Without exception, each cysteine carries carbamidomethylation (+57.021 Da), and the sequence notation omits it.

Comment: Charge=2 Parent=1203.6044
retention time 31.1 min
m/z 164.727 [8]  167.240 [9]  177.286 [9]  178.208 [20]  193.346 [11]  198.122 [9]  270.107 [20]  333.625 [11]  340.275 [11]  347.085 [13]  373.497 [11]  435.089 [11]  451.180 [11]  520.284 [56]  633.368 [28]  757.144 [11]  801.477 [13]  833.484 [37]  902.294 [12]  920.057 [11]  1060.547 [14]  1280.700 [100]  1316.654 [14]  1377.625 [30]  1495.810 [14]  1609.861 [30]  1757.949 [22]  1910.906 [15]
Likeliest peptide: GTEYQAFGGSKPNHVTVLPFTR 90%
Formula: C109H164N30O32 | Calculated mass: 2405.2128 Da | Backbone bonds with an ion: 7 of 21 | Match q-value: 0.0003 | Observed mass: 2405.194 Da | Order not fixed by the main ion series: G1-Y4, Q5-F7, S10-K11, P12-V15, T16-V17, P19-R22
Peak labels:
m/z 164.727 [8][?]  167.240 [9][?]  177.286 [9][?]  178.208 [20][?]  193.346 [11][?]  198.122 [9][?]  270.107 [20][b3-H2O]  333.625 [11][?]  340.275 [11][?]  347.085 [13][?]  373.497 [11][?]  435.089 [11][?]  451.180 [11][b4]  520.284 [56][y4]  633.368 [28][y5]  757.144 [11][?]  801.477 [13][?]  833.484 [37][y7]  902.294 [12][?]  920.057 [11][?]  1060.547 [14][?]  1280.700 [100][y11]  1316.654 [14][?]  1377.625 [30][?]  1495.810 [14][y13]  1609.861 [30][y15]  1757.949 [22][?]  1910.906 [15][?]

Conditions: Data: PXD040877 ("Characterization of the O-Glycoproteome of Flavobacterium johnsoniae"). Sample source (organism): Flavobacterium johnsoniae UW101. Sample conditions: strain: UW101; material: soluble fraction; extract: SDS-PAGE gel bands, trypsin digest. Protease for the digest: trypsin. Run on Orbitrap Fusion Lumos.